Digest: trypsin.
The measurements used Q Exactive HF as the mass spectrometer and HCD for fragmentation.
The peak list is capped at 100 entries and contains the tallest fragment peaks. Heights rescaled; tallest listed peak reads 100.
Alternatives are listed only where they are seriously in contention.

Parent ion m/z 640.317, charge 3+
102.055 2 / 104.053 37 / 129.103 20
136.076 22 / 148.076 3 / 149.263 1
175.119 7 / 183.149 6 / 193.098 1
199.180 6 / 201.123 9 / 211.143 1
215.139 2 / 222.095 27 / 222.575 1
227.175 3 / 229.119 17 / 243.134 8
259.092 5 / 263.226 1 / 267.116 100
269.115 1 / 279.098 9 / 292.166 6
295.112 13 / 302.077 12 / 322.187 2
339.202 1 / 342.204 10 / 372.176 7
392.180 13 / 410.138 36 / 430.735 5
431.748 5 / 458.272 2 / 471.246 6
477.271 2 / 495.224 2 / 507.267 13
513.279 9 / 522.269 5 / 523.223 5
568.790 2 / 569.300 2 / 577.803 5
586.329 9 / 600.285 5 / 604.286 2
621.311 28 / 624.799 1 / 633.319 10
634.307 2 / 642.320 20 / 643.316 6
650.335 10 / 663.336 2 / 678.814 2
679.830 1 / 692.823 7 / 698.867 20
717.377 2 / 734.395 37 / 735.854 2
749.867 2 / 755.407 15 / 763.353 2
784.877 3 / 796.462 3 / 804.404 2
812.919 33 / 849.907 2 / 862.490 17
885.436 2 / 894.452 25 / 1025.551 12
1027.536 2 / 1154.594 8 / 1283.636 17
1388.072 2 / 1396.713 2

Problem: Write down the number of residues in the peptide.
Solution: A total of 15 residues.

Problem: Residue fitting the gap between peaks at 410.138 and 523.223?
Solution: Gap 113.085: leucine or isoleucine (L/I), residue mass 113.084.

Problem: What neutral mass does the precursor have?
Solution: The neutral mass is 1917.929 Da, from (m/z − 1.00728) × 3.

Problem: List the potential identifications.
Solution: MYDLIEEYKLNGQFR
Assignment confidence: 99%

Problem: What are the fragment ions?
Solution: 102.055 imm(E); 104.053 imm(M); 136.076 imm(Y); 175.119 y1; 199.180 internal-LI-28; 201.123 internal-DL-28; 215.139 internal-IE-28; 227.175 internal-LI; 229.119 internal-DL; 243.134 internal-IE; 259.092 internal-EE; 267.116 a2; 279.098 internal-YD; 292.166 internal-YK; 295.112 b2; 322.187 y2; 342.204 internal-DLI; 372.176 internal-IEE; 392.180 internal-YDL; 410.138 b3; 431.748 y7^2; 471.246 internal-DLIE; 495.224 a4; 507.267 y4; 513.279 y8^2; 523.223 b4; 568.790 y9-18^2; 577.803 y9^2; 604.286 y5-17; 621.311 y5; 633.319 y10-18^2; 634.307 precursor-18^3; 642.320 y10^2; 698.867 y11^2; 734.395 y6; 755.407 y12^2; 804.404 y13-17^2; 812.919 y13^2; 862.490 y7; 894.452 y14^2; 1025.551 y8; 1154.594 y9; 1283.636 y10; 1396.713 y11

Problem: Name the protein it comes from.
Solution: Sucrose synthase 1 (SUS1, P49040), residues 629 to 643; it is shared, with other genes numbering 4.

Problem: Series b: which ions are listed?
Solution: b2, b3 and b4.